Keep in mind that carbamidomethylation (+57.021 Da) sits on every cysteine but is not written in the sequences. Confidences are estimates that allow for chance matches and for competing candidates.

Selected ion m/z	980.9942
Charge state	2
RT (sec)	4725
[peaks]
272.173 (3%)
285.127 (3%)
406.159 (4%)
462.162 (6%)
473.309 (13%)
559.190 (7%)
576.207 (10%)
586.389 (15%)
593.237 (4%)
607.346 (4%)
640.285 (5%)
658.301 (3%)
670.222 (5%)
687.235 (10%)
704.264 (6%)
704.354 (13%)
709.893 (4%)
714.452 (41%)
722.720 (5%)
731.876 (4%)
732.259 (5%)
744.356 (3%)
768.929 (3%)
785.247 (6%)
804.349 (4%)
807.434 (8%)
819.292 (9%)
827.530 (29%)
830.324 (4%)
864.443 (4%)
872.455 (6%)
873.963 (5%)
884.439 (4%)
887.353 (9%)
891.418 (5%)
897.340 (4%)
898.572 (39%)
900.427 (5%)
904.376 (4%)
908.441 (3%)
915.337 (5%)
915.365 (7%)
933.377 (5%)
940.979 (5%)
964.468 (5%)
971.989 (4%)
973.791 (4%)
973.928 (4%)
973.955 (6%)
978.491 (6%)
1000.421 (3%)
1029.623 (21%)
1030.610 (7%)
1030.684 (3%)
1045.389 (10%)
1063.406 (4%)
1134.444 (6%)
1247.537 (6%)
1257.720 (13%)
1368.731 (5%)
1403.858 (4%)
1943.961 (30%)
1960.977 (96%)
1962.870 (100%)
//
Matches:
1. SMENNQDLMAIQIVNLK (confident, 99%)
Precursor error: -1.0 ppm; Intensity explained: 52%; Bond coverage: 11 of 16
Assignments: 462.162 b4; 473.309 y4; 559.190 b5-NH3; 576.207 b5; 586.389 y5; 687.235 b6-NH3; 704.264 b6; 714.452 y6; 807.434 y14^2; 819.292 b7; 827.530 y7; 898.572 y8; 971.989 parent-H2O^2; 1029.623 y9; 1045.389 b9-H2O; 1063.406 b9; 1134.444 b10; 1247.537 b11; 1257.720 y11; 1368.731 y12-NH3; 1960.977 parent

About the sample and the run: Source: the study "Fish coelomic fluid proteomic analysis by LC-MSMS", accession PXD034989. The sample was digested using trypsin. Instrument for these spectra: timsTOF Pro.